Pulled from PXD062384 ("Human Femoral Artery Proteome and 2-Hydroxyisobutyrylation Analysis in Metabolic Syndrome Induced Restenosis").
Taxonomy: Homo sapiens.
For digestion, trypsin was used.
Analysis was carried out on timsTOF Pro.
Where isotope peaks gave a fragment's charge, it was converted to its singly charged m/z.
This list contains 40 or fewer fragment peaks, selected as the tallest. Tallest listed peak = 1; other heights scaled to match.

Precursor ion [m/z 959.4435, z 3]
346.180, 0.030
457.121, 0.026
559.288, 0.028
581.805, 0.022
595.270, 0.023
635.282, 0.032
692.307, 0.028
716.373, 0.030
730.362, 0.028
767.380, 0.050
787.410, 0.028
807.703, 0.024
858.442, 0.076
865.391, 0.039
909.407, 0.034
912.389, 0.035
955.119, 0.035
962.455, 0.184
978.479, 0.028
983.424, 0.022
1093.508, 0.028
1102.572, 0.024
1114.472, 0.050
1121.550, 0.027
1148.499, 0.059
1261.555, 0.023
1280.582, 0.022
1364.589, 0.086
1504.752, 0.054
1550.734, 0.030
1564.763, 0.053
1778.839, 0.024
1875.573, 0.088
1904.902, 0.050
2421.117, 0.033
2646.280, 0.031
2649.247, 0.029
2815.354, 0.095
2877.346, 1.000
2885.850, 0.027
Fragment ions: -
Ranked matches: none found